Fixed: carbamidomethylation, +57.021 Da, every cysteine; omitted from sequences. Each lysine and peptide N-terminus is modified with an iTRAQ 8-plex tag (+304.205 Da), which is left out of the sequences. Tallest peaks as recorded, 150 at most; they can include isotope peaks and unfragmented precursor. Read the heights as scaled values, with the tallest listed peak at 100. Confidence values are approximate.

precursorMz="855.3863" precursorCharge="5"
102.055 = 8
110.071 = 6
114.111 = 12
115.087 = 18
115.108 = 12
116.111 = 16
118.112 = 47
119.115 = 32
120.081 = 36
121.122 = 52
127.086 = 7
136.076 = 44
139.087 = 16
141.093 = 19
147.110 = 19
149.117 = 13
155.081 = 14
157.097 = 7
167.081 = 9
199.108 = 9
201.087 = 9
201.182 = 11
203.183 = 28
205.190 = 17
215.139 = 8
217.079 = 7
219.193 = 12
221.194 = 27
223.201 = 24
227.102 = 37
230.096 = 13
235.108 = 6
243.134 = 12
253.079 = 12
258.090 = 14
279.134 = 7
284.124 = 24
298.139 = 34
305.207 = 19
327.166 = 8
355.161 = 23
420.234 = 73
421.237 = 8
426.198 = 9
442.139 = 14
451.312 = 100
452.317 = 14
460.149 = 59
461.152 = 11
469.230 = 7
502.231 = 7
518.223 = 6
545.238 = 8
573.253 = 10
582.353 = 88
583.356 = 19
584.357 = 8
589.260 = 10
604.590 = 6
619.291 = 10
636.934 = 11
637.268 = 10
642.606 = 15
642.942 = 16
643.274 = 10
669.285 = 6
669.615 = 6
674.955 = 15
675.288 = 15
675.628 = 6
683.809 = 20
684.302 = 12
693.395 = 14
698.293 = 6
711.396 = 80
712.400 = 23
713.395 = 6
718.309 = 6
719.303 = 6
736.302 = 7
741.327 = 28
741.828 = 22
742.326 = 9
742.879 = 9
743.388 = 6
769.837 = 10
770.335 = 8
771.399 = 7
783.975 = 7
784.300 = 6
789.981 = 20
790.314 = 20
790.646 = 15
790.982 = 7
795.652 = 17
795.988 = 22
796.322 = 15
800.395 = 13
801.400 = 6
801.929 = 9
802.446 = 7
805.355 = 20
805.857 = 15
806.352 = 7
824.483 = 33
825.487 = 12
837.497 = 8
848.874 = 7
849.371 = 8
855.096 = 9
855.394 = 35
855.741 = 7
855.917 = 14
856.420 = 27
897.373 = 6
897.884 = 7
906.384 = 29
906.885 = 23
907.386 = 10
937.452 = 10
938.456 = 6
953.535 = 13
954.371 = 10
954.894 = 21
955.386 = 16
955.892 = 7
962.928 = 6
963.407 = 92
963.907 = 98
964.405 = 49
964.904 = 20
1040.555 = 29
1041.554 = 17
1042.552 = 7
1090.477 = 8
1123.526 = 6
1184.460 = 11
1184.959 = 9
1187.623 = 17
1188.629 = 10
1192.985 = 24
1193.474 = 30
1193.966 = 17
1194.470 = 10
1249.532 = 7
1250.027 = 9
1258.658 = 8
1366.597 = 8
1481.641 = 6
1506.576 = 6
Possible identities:
  N[Deamidated]WGHHWNEN[Deamidated]GASDNPCSDIYAGPEAFSEIEMK 0.98
Molecular formula: C172[13C]14H266N48[15N]2O62S2
Explained intensity: 72%
Bond coverage: 25 of 31
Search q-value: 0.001
Order not shown by the fragments: W2-H4, C16-D18, Y20-A21, P23-E24
Ion assignments:
y1: 451.312
y2: 582.353
y3: 711.396
y4: 824.483
y5: 953.535
y6: 1040.555
y7: 1187.623
y8: 1258.658
y10^2: 742.879
y11^2: 771.399
b1: 420.234
b4: 800.395
b5: 937.452
b5^2: 469.230
b6: 1123.526
b7^2: 619.291
b8: 1366.597
b8^2: 683.809
b9: 1481.641
b9^2: 741.327
b10^2: 769.837
b11^2: 805.355
b12^2: 848.874
b13^2: 906.384
b13^3: 604.590
b14^2: 963.407
b14^3: 642.606
b15^3: 674.955
b18^2: 1192.985
b18^3: 795.652
b19^2: 1249.532
y3-18: 693.395
b13-18^2: 897.373
b14-17^2: 954.894
b18-17^2: 1184.460
GP-28 internal: 127.086
GP internal: 155.081
PE-28 internal: 199.108
EA internal: 201.087
EI-28 internal: 215.139
SE internal: 217.079
PE internal: 227.102
PC-28 internal: 230.096
YA internal: 235.108
EI internal: 243.134
PC internal: 258.090
GPE internal: 284.124
PEA internal: 298.139
AGPE internal: 355.161
PCSD internal: 460.149
WGHH internal: 518.223
immonium E: 102.055
immonium H: 110.071
immonium Y: 136.076
reporter: 114.111
reporter: 115.108
reporter: 116.111
reporter: 118.112
reporter: 119.115
reporter: 121.122
b1 13C: 421.237
y1 13C: 452.317
PCSD internal 13C: 461.152
y2 13C: 583.356
y2 13C2: 584.357
b14^3 13C: 642.942
b14^3 13C2: 643.274
b15^3 13C: 675.288
b15^3 13C2: 675.628
y3 13C: 712.400
b9^2 13C: 741.828
b9^2 13C2: 742.326
b10^2 13C: 770.335
b18^3 13C: 795.988
b18^3 13C2: 796.322
b4 13C: 801.400
b11^2 13C: 805.857
b11^2 13C2: 806.352
y4 13C: 825.487
b12^2 13C: 849.371
b13^2 13C: 906.885
b13^2 13C2: 907.386
b5 13C: 938.456
b14^2 13C: 963.907
b14^2 13C2: 964.405
b14^2 13C3: 964.904
y6 13C: 1041.554
y6 13C2: 1042.552
b18-17^2 13C: 1184.959
y7 13C: 1188.629
b19^2 13C: 1250.027

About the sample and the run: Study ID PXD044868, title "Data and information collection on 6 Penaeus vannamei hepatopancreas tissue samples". The analysed material came from Penaeus vannamei. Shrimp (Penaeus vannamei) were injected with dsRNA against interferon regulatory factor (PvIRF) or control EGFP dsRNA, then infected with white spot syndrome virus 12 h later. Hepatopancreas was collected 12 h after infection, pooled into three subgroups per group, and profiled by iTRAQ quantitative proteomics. Experimental condition: material: hepatopancreas; treatment: white spot syndrome virus infection; time: 12 h post infection. Peptides were produced with trypsin as the protease. The instrument used was Q Exactive HF.